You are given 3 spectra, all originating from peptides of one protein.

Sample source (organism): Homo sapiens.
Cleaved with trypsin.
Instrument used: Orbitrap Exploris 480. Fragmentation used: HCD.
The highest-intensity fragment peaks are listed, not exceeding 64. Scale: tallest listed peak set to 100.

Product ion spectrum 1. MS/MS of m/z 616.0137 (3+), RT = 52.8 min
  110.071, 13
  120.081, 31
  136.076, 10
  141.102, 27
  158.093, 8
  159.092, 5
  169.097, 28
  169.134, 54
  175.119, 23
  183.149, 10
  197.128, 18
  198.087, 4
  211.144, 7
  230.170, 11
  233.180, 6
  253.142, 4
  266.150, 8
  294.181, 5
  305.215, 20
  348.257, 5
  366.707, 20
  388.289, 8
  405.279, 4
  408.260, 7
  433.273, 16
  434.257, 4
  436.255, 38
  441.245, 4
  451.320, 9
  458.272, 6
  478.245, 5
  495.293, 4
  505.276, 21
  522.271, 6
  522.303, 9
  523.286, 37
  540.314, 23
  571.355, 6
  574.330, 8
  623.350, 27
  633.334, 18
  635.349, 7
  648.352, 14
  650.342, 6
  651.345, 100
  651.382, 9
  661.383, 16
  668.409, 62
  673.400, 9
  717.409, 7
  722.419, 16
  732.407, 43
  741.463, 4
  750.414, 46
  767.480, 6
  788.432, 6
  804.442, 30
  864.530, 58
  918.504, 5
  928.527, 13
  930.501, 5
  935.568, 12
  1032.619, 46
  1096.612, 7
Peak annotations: 651.345 b(3), 668.409 y(6)-CH4SO, 864.530 y(8)-CH4SO, 1032.619 y(10)-CH4SO, 750.414 b(4), 732.407 y(6), 436.255 b(1), 523.286 b(2), 623.350 a(3), 175.119 y(1), 505.276 b(2)-H2O, 366.707 y(6)++, 305.215 intact tag, 633.334 b(3)-H2O, 722.419 a(4), 928.527 y(8), 935.568 y(9)-CH4SO, 266.150 int(PAP), 158.093 y(1)-NH3, 635.349 y(5), 408.260 a(1), 1096.612 y(10), 458.272 y(4)-CH4SO, 571.355 y(5)-CH4SO, 767.480 y(7)-CH4SO, 522.271 y(4), 918.504 b(6), 294.181 int(PVP), 495.293 a(2)
Putative IDs:
1) (+304.21)-MSQVPAPVPLM(+15.99)SLR, 99%

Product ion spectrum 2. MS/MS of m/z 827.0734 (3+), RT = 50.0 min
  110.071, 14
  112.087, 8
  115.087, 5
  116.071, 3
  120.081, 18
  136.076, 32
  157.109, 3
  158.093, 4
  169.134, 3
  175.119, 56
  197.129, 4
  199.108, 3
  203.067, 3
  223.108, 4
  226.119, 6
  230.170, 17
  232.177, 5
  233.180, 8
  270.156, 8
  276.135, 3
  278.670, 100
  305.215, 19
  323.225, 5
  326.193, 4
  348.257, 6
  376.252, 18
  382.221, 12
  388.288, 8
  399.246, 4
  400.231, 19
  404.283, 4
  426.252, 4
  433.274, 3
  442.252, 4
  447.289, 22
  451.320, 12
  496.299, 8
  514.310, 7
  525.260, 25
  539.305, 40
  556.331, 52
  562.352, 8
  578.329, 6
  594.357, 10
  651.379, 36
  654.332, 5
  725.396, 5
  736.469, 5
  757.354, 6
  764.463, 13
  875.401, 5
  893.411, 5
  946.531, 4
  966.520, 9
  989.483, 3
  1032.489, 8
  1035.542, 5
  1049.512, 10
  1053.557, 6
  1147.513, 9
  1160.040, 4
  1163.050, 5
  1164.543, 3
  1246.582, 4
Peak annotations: 278.670 y(4)++, 175.119 y(1), 556.331 y(4), 539.305 y(4)-NH3, 651.379 b(4), 136.076 Y immonium, 525.260 y(9)++, 447.289 b(2), 305.215 intact tag, 120.081 F immonium, 376.252 b(1), 764.463 b(5), 382.221 int(PQR), 1049.512 y(9), 594.357 b(3), 966.520 b(7), 1147.513 y(10)-NH3, 270.156 y(4)-NH3++, 1032.489 y(9)-NH3, 112.087 R-NH3 immonium, 1053.557 b(8), 757.354 y(13)++, 226.119 int(PQ), 348.257 a(1), 1035.542 b(8)-H2O, 736.469 a(5), 654.332 y(5)-NH3, 158.093 y(1)-NH3, 1246.582 y(11)-NH3, 442.252 y(3)-NH3, 203.067 int(SD), 157.109 y(1)-H2O, 276.135 int(AFG), 1164.543 y(10)
Putative IDs:
1) (+304.21)-AAFGISDSYVDGSSFDPQRR, 99%

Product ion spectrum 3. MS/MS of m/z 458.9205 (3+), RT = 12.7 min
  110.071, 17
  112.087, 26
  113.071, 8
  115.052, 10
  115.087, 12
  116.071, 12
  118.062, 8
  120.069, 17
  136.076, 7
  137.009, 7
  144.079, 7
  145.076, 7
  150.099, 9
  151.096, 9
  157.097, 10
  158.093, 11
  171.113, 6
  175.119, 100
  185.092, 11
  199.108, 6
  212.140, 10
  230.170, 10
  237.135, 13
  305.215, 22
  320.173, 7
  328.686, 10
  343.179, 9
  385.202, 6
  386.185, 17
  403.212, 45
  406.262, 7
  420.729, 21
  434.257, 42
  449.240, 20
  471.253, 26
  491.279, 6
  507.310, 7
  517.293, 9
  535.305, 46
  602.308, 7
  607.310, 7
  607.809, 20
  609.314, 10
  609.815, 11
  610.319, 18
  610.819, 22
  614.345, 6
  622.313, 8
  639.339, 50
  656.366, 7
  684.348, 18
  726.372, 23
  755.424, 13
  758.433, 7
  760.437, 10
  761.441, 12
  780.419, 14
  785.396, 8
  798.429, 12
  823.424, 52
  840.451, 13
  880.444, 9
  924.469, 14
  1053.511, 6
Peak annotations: 175.119 y(1), 823.424 y(7)-NH3, 639.339 y(5)-NH3, 535.305 b(2), 403.212 y(3), 434.257 b(1), 471.253 y(8)++, 112.087 R-NH3 immonium, 726.372 y(6)-NH3, 305.215 intact tag, 420.729 y(7)++, 386.185 y(3)-NH3, 924.469 y(8)-NH3, 840.451 y(7), 798.429 b(5)-H2O, 158.093 y(1)-NH3, 185.092 int(PS), 157.097 int(PS-CO), 328.686 y(5)++, 517.293 b(2)-H2O, 507.310 a(2), 656.366 y(5), 320.173 y(5)-NH3++, 406.262 a(1), 199.108 int(TP), 171.113 int(TP-CO), 385.202 y(3)-H2O, 614.345 b(3)-H2O
Putative IDs:
1) (+304.21)-ETPSPRPMR, 99%

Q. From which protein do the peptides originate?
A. Serine/arginine repetitive matrix protein 2 (SRRM2, Q9UQ35).